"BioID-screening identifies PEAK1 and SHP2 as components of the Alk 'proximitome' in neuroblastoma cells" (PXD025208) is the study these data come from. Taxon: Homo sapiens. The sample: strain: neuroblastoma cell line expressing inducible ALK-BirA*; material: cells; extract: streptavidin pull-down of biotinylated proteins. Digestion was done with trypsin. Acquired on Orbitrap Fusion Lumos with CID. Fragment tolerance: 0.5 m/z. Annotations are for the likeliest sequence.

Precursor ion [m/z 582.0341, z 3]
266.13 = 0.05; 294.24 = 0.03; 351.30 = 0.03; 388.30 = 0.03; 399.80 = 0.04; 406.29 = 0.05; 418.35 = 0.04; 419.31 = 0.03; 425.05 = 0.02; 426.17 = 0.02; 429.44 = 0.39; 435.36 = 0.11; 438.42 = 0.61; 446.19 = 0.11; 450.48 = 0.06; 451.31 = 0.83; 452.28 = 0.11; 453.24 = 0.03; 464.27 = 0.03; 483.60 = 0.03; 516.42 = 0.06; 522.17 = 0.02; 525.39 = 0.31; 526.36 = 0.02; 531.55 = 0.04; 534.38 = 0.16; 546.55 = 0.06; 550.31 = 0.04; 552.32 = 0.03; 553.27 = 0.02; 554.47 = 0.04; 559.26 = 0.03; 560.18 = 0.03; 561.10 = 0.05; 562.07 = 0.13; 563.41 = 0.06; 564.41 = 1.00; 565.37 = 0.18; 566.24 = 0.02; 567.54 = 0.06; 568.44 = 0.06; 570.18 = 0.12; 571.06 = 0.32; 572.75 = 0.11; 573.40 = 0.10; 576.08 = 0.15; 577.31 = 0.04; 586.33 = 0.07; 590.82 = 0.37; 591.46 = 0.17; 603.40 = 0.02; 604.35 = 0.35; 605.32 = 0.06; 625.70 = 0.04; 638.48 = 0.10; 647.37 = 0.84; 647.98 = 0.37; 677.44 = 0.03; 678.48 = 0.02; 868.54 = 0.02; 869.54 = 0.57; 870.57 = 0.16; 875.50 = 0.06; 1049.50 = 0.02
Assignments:
b5^2: 399.80
b1: 406.29
b6^2: 435.36
y5^2: 438.42
y1: 451.31
y1 M+1: 452.28
b8-H2O^2: 525.39
b8^2: 534.38
y8-H2O^2: 562.07
y2: 564.41
y2 M+1: 565.37
y8^2: 571.06
precursor-H2O^3: 576.08
b3-H2O: 586.33
b9^2: 590.82
b3: 604.35
b3 M+1: 605.32
b10-H2O^2: 638.48
b10^2: 647.37
y3: 677.44
b6: 869.54
b6 M+1: 870.57
y5: 875.50
Call: [+304.2071]-TPTPPAPTLLK[+304.2071]
Reliability: confident
Also possible: n/a
Molecular formula: C69[13C]14H140N14[15N]4O21 | Precursor mass error: +0.8 ppm | Share of listed intensity explained: 72% | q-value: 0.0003 | Source protein: Nuclear receptor coactivator 6 (NCOA6, Q14686) | Residues: 1878-1888 | Order not fixed by the main ion series: P2-T3, P7-T8